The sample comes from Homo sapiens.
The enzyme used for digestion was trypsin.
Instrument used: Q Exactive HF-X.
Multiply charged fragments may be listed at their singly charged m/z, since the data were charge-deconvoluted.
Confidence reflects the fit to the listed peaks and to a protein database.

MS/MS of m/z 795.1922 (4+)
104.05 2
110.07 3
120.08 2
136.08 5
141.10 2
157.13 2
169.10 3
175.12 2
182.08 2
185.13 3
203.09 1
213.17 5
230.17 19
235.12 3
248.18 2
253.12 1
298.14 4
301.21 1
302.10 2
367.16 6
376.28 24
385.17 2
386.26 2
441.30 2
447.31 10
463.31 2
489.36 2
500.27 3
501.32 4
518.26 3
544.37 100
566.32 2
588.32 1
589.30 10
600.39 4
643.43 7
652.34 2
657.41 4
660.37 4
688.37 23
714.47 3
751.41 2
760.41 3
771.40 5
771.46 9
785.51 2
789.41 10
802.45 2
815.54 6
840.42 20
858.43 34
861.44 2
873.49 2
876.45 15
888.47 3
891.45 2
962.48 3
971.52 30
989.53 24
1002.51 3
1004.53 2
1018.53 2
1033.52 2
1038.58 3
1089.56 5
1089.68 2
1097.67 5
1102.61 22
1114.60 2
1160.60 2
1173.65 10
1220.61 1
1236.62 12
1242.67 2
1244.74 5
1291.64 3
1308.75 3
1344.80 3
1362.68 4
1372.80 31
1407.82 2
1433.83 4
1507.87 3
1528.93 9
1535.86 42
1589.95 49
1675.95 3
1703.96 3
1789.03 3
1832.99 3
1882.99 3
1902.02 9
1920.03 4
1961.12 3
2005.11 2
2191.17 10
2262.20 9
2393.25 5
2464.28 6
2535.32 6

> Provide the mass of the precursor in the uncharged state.
First m/z − 1.00728, then × 4: 3176.740 Da.

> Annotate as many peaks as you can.
376.28  y1
447.31  y2
544.37  y3
643.43  y4
714.47  y5
785.51  y6
1675.95  y12
1789.03  y13
2005.11  y15
301.21  b1
518.26  b3
589.30  b4
688.37  b5
789.41  b6
876.45  b7
989.53  b8
1102.61  b9
1173.65  b10
1961.12  b15
1038.58  b16++
2191.17  b17
2262.20  b18
2393.25  b19
2464.28  b20
2535.32  b21
771.40  b6-H2O
858.43  b7-H2O
971.52  b8-H2O
1242.67  b11-H2O
660.37  a5
141.10  int. PA-CO
157.13  int. LA-CO
169.10  int. PA
185.13  int. LA
203.09  int. AM
302.10  int. DDA
588.32  int. K[TMT6plex]DD
104.05  immonium M
230.17  cleaved tag

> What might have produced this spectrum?
[TMT6plex]-AGC[Carbamidomethyl]AVTSLLASELTK[TMT6plex]DDAMAAVPAK[TMT6plex] (0.99)

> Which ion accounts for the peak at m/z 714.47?
The ion y5 gives the peak at m/z 714.47; it corresponds to the last 5 residues (AVPAK), charge 1+.